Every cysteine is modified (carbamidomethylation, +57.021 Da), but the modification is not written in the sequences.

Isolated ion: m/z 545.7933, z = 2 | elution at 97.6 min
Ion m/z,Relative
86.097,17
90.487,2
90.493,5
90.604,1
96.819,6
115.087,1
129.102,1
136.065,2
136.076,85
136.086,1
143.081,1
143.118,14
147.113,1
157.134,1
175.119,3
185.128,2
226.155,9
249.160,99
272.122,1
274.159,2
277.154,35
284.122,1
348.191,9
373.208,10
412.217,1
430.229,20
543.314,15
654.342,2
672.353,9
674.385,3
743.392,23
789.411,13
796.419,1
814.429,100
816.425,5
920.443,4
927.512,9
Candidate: YLAAELGPEK
Est. probability: 0.99
Modifications: none
Molecular formula: C50H79N11O16
Calculated mass: 1089.5706 Da
Matched intensity: 86%
Bonds covered: 8 of 9
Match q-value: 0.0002
Observed mass: 1089.572 Da
Residues whose order the peaks leave open: P8-E9
Identified fragments: 86.097 [imm. L/I] | 115.087 [internal AA-CO] | 129.102 [y1-H2O] | 136.076 [imm. Y] | 143.081 [internal AA] | 147.113 [y1] | 157.134 [internal LA-CO] | 185.128 [internal LA] | 249.160 [a2] | 272.122 [internal AAE] | 277.154 [b2] | 284.122 [internal GPE] | 348.191 [b3] | 373.208 [y3] | 412.217 [y4-H2O] | 430.229 [y4] | 543.314 [y5] | 654.342 [y6-H2O] | 672.353 [y6] | 743.392 [y7] | 796.419 [y8-H2O] | 814.429 [y8] | 927.512 [y9]

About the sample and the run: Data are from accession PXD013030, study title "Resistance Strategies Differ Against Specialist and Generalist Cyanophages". Sample details: organism: Synechococcus; treatment: uninfected. Protease for the digest: trypsin. Spectra from Q Exactive, fragmentation method HCD.